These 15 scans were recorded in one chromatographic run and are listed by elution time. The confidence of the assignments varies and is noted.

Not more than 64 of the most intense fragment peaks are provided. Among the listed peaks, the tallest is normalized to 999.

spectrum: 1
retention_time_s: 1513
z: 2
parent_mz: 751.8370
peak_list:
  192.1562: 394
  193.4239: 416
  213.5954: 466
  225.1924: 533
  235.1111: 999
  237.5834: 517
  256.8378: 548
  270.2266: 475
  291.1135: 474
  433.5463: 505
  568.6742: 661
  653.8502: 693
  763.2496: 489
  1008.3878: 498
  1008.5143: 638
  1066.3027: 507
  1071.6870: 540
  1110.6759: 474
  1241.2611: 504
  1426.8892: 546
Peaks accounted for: no assignments
Plausible peptides: not identified

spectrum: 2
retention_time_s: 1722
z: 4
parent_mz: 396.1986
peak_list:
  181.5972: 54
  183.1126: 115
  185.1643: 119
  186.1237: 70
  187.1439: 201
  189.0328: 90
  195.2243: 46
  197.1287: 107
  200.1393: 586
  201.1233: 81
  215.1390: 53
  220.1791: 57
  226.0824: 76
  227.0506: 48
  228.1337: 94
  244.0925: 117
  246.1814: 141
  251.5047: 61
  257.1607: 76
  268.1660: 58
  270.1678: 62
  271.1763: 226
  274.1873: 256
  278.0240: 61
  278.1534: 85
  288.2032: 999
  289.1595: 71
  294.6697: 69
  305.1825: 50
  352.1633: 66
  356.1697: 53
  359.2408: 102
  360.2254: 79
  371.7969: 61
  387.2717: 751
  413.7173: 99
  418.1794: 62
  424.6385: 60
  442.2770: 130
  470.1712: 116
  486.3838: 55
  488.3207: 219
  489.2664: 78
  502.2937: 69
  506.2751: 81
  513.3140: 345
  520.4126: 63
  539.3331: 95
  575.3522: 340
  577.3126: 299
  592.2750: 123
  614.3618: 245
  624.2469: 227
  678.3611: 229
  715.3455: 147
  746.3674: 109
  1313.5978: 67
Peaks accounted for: no assignments
Plausible peptides: unknown

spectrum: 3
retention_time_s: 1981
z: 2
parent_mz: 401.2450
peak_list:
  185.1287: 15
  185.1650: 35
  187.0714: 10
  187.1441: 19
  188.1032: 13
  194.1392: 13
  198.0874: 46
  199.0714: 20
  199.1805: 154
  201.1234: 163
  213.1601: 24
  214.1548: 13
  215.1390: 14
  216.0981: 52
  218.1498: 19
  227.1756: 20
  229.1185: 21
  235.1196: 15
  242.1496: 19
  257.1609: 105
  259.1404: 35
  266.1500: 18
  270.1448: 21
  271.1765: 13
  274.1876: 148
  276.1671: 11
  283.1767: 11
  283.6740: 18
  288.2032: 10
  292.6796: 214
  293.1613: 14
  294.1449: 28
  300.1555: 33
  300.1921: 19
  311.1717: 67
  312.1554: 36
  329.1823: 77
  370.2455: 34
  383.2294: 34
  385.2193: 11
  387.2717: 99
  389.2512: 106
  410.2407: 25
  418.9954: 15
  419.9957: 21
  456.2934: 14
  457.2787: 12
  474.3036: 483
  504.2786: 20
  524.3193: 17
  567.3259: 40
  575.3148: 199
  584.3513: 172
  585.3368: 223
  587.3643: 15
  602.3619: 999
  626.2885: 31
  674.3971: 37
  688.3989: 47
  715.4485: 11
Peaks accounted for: y5 at 575.3148, a2 at 199.1805, y3 at 389.2512, y6 at 688.3989, y2-NH3 at 259.1404, b2 at 227.1756, y4 at 504.2786, y2 at 276.1671
Plausible peptides:
  IIADLTR: high
Calculated mass: 800.4756 Da
Apparently also in the isolation window: SIQSLVR, 2+, precursor 401.74. Ions: b2 at 201.1234, y2 at 274.1876, b3 at 329.1823, y3 at 387.2717, y4 at 474.3036, y5 at 602.3619, y6 at 715.4485

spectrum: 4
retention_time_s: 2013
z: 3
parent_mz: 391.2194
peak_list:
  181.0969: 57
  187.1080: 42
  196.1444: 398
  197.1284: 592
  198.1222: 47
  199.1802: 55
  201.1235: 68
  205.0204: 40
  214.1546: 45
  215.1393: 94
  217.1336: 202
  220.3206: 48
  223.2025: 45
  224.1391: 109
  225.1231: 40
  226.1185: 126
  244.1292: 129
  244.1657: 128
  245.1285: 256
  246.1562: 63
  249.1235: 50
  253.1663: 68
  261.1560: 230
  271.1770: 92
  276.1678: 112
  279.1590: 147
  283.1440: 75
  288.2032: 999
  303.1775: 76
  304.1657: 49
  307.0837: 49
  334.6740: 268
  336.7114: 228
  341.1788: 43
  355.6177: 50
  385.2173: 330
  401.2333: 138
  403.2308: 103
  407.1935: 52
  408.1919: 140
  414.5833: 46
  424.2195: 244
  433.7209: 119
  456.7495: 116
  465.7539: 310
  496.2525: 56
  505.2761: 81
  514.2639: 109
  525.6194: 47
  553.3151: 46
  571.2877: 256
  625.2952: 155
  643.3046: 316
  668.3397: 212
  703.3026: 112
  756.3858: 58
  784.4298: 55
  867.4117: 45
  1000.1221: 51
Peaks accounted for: no assignments
Plausible peptides: no confident match

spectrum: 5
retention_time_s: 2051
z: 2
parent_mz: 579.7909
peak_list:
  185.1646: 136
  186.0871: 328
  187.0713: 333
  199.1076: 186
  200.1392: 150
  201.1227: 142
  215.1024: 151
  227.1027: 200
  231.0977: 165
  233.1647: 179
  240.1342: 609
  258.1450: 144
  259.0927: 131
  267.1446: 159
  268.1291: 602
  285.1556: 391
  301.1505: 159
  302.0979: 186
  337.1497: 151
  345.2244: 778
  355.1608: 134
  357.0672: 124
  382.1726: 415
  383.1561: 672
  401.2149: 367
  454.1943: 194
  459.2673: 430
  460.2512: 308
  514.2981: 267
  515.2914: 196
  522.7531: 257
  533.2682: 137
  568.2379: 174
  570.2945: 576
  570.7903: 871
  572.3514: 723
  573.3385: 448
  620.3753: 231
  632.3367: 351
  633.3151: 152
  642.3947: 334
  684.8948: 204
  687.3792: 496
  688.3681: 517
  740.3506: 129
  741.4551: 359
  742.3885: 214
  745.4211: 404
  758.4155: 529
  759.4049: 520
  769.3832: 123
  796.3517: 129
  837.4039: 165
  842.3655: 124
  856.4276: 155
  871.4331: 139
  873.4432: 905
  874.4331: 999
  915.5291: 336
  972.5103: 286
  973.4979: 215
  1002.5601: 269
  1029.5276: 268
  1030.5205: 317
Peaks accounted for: no assignments
Plausible peptides: none found

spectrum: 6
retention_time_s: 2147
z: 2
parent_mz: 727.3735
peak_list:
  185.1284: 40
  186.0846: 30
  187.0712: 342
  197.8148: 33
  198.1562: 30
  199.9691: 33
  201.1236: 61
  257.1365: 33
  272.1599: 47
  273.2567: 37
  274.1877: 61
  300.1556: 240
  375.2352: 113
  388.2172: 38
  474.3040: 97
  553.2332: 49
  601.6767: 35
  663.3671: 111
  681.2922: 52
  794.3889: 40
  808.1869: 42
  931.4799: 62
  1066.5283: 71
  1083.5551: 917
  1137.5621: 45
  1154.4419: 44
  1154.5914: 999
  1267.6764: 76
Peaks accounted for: no assignments
Plausible peptides: none found

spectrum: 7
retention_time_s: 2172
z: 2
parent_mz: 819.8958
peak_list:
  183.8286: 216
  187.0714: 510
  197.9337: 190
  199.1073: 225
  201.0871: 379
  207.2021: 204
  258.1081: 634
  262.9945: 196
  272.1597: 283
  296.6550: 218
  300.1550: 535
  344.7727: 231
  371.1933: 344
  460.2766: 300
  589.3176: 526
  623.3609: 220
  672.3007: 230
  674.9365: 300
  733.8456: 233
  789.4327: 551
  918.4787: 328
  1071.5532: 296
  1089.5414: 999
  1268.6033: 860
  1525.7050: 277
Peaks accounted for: no assignments
Plausible peptides: not identified

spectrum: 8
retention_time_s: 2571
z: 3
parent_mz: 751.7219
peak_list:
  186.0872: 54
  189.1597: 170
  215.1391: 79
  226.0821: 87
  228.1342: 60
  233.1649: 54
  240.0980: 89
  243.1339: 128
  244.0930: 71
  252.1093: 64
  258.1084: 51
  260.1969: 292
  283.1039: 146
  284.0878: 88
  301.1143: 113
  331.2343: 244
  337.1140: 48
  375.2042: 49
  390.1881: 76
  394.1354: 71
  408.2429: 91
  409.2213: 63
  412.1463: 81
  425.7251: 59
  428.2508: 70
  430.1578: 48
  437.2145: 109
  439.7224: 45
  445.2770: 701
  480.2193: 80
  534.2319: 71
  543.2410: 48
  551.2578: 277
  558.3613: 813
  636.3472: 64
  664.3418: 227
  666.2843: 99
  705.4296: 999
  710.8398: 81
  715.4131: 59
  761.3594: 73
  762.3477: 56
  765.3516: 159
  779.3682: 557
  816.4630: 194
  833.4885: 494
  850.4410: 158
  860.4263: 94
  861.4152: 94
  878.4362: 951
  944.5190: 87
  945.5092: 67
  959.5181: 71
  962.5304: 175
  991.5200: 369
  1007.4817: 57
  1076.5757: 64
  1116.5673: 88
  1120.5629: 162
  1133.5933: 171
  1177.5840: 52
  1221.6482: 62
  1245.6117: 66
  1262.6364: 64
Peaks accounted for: y7 at 779.3682, y7²⁺ at 390.1881, y7-H2O at 761.3594, y7-NH3 at 762.3477, a2 at 233.1649
Plausible peptides:
  FLVAGMIEVGMGRLEEGAFAR: low

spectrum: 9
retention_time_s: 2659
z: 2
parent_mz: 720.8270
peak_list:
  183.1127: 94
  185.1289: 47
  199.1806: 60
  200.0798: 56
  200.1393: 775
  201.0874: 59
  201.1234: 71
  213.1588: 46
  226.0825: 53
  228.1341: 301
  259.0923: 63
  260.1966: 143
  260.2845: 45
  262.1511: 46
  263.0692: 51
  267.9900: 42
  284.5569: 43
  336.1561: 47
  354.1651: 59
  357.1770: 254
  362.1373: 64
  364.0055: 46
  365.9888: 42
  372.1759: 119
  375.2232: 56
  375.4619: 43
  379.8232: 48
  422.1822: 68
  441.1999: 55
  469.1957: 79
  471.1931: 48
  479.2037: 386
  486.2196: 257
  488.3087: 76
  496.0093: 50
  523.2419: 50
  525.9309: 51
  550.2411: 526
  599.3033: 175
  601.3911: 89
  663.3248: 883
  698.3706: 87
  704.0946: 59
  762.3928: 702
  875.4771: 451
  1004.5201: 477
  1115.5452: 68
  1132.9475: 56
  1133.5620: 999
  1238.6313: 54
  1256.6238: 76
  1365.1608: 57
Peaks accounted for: no assignments
Plausible peptides: unassigned

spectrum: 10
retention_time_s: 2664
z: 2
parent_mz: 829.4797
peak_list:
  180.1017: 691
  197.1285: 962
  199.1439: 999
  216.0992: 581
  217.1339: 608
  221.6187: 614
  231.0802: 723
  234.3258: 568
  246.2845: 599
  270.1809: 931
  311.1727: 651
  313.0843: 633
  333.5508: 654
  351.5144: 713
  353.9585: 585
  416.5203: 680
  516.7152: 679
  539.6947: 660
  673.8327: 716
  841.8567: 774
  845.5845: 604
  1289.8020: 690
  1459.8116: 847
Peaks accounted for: b2 at 199.1439, b3 at 270.1809, y14 at 1459.8116
Plausible peptides:
  VVAASPFVESQIIAVK: very low

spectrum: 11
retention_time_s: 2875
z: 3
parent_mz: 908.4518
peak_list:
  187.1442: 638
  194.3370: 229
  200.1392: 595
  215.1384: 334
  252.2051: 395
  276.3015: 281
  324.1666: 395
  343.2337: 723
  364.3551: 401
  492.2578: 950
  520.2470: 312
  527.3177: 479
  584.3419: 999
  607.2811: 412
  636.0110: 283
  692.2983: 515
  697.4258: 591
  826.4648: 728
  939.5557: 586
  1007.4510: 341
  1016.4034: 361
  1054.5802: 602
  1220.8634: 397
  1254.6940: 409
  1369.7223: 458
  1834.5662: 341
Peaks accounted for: no assignments
Plausible peptides: none found

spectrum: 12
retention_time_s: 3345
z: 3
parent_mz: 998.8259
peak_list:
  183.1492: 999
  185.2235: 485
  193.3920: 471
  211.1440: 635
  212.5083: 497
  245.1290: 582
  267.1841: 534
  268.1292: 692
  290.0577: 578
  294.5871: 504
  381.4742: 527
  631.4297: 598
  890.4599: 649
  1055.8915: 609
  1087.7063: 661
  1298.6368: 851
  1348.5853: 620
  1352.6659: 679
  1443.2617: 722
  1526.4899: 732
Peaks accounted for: no assignments
Plausible peptides: unknown

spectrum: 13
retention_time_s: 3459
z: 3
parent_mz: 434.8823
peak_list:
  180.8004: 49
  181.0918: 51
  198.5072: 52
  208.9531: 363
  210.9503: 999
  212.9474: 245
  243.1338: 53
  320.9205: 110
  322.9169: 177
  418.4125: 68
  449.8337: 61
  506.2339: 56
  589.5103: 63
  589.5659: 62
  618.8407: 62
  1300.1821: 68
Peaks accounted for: no assignments
Plausible peptides: unassigned

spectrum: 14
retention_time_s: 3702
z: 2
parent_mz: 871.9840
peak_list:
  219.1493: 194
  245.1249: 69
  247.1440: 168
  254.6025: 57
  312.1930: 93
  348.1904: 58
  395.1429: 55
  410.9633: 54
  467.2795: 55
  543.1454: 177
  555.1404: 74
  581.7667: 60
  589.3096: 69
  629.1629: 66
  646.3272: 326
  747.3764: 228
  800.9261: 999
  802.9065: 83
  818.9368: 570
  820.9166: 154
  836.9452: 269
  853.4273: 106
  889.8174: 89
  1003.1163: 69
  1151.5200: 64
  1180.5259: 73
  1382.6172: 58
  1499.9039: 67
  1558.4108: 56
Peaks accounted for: no assignments
Plausible peptides: unidentified

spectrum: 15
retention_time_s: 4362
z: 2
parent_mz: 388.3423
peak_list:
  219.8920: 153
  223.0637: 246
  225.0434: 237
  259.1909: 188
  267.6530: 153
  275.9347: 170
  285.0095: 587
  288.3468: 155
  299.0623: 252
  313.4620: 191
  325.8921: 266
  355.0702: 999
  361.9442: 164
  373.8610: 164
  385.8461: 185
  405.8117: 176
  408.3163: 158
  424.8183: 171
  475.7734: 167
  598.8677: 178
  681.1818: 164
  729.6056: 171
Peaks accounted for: no assignments
Plausible peptides: unassigned

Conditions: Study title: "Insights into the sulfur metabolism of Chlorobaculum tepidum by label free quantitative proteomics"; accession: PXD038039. Sample origin: Chlorobaculum tepidum TLS. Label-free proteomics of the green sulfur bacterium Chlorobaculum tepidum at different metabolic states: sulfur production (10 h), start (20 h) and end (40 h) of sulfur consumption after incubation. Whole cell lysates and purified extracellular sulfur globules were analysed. Sample conditions: material: extracellular sulfur globules; time: 40 hours post incubation. For digestion, trypsin was used. Fragmentation: HCD.